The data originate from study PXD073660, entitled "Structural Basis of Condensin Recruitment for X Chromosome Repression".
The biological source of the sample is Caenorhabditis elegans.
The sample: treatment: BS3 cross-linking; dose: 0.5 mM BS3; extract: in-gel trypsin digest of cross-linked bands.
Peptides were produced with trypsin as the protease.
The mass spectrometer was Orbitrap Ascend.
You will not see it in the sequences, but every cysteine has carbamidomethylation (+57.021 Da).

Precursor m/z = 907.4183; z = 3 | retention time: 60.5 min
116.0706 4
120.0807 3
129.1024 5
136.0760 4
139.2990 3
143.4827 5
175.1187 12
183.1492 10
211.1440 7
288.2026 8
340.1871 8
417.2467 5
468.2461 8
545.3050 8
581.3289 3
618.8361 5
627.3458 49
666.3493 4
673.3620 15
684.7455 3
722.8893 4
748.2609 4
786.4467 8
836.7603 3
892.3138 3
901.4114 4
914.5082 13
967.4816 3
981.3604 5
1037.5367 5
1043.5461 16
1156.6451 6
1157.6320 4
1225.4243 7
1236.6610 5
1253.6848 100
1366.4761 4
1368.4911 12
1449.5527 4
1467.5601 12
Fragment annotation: 175.1187 y1 +R | 288.2026 y2 +I | 417.2467 y3 +E | 545.3050 y4 +Q | 673.3620 y5 +Q | 786.4467 y6 +I | 914.5082 y7 +Q | 1043.5461 y8 +E | 1253.6848 y10 +PL | 627.3458 y10 2+ | 1368.4911 b12 | 1467.5601 b13 +V | 1236.6610 y10-NH3 | 618.8361 y10-NH3 2+ | 1449.5527 b13-H2O | 901.4114 prec-H2O 3+ | 183.1492 int PL-CO | 211.1440 int PL | 340.1871 int PLE | 468.2461 int PLEQ | 581.3289 int PLEQI
Proposed peptide: (+28.03)-M(+15.99)WSGEDSTAEDDVPLEQIQQEIR - 80%; else (+28.03)-MW(+15.99)SGEDSTAEDDVPLEQIQQEIR - 10%
Localization is not certain.
Source protein: Condensin complex subunit dpy-26 (dpy-26, G5EGE9) | Neutral mass: 2719.233 Da